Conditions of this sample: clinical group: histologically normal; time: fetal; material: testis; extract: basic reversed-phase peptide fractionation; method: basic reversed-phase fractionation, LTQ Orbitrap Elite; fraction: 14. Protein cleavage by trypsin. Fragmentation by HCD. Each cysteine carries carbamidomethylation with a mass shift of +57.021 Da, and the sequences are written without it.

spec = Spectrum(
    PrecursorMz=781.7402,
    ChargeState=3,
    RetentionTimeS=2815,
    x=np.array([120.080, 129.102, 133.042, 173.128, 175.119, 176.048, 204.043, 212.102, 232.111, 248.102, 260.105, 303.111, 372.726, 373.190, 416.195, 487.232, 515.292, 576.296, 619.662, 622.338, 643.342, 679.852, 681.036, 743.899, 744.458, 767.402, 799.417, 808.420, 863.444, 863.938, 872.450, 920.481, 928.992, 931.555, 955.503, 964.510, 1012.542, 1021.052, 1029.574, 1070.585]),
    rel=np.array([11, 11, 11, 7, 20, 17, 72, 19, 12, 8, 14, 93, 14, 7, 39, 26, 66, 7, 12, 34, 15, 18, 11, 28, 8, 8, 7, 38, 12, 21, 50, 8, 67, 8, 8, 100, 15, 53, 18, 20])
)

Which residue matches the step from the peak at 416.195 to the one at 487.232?
The observed gap, 71.037, agrees with the residue mass of alanine (A), 71.037.

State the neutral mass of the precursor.
2342.199 Da; that is (m/z − 1.00728) times 3.

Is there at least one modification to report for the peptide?
Yes (carbamylation on the N-terminus).

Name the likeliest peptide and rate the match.
[Carbamyl]-CVIALQEKDVDGLDRTAGAIR
Certainty: almost certain

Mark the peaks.
133.042 [C(cam) immonium], 175.119 [y1], 176.048 [a1], 204.043 [b1], 303.111 [b2], 372.726 [y7++], 416.195 [b3], 487.232 [b4], 515.292 [y10++], 622.338 [y12++], 643.342 [y18+++], 679.852 [y13++], 681.036 [y19+++], 743.899 [y14++], 799.417 [y15-H2O++], 808.420 [y15++], 863.444 [y16-H2O++], 863.938 [y16-NH3++], 872.450 [y16++], 920.481 [y17-NH3++], 928.992 [y17++], 955.503 [y18-H2O++], 964.510 [y18++], 1012.542 [y10-NH3], 1021.052 [y19++], 1029.574 [y10], 1070.585 [y20++]